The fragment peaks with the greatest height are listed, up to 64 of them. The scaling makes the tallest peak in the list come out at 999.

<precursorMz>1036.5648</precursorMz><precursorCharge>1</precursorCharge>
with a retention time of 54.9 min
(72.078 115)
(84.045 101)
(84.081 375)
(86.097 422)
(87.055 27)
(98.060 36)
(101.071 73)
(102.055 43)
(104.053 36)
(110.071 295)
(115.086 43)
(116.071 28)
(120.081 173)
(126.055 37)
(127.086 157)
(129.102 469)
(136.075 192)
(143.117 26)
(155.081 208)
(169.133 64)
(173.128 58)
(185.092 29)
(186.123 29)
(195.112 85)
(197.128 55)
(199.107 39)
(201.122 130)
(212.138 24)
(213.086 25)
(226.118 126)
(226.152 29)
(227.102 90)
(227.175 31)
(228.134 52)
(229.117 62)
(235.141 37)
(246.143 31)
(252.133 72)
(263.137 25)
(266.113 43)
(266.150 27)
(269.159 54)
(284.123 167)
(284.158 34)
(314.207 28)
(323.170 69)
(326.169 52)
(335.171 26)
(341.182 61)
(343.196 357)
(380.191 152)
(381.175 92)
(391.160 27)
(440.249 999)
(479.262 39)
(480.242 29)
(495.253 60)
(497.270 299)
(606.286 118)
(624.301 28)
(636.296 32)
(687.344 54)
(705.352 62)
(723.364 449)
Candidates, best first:
1. SLIPEGPPQV: 99%
Calculated monoisotopic mass: 1035.5601 Da
Bonds covered: 6 of 9
Organism: Homo sapiens
Observed mass: 1035.558 Da
Residues the ladder does not order: S1-L2, P4-E5, Q9-V10
Fragment ions:
84.045 → Imm-E-H2O
86.097 → Imm-L/I
101.071 → Imm-Q
102.055 → Imm-E
127.086 → internal GP-CO
155.081 → internal GP
173.128 → a2
195.112 → internal PP
199.107 → internal PE-CO
201.122 → b2
226.118 → internal PQ
227.102 → internal PE
227.175 → internal LI
228.134 → y2-H2O
246.143 → y2
252.133 → internal GPP
266.113 → internal PEG-H2O
284.123 → internal PEG
314.207 → b3
323.170 → internal PPQ
343.196 → y3
380.191 → internal GPPQ
381.175 → internal PEGP
440.249 → y4
480.242 → y5-NH3
497.270 → y5
606.286 → internal PEGPPQ
705.352 → y7-H2O
723.364 → y7

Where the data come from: Material from Homo sapiens was analysed. Immunopeptidomics study profiling the HLA class I ligandome (peptides presented by HLA class I) of the colorectal cancer cell line HCT15 carrying beta-2-microglobulin (HCT15/b2m). HLA class I complexes were immunoprecipitated with the W6/32 antibody and the eluted peptides analysed by LC-MS/MS; a single run is deposited. Protease treatment was omitted before the peptides were measured. The instrument was Q Exactive.